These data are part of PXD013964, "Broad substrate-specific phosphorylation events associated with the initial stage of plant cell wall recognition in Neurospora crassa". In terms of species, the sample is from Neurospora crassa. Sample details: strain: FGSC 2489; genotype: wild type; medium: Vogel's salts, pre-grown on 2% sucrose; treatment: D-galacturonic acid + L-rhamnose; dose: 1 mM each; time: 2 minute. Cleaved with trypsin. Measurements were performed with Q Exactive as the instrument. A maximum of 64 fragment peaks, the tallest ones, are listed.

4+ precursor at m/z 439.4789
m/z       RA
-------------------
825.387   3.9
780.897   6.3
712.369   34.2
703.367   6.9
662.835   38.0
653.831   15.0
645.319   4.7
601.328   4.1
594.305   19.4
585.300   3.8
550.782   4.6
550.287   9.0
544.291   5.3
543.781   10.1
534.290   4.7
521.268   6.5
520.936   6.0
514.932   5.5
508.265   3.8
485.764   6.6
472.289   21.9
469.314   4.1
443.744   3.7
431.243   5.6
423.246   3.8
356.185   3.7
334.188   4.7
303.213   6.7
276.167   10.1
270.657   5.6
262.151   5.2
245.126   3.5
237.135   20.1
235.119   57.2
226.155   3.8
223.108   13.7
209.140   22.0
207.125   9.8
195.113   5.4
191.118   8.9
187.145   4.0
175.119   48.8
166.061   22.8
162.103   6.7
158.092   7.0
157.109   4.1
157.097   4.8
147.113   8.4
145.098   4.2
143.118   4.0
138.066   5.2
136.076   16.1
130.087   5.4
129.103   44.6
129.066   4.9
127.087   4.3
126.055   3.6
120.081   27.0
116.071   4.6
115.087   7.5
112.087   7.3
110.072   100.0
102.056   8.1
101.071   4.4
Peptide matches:
1. PPHVHTAEREEPLSR [0.99]
Modifications: none; Monoisotopic mass: 1753.8860 Da; Precursor error: +0.3 ppm; Share of listed intensity explained: 64%; Bonds covered: 11 of 14; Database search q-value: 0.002; Species: Neurospora crassa; Observed mass: 1753.886 Da; Cleavage: one end was not made by the enzyme; Stretches of unproven order: R9-E10, P12-L13
Fragment matches:
immonium H 110.07
PH internal 235.12
y1 175.12
y11 2+ 662.84
y12 2+ 712.37
HV-CO internal 209.14
y4 472.29
HV internal 237.14
y10 2+ 594.31
y11-H2O 2+ 653.83
y9 2+ 543.78
PH-CO internal 207.13
b5-H2O 550.29
immonium E 102.06
immonium R-NH3 112.09
y1-NH3 158.09
y12-H2O 2+ 703.37
y13 3+ isotope 521.27
y13 2+ 780.90
y13 3+ 520.94
b4 431.24
b2 195.11
y2 262.15
PHV internal 334.19
y5 601.33
y1-H2O 157.11
y8 2+ 508.27
y10-H2O 2+ 585.30
y7 2+ 443.74
y2-NH3 245.13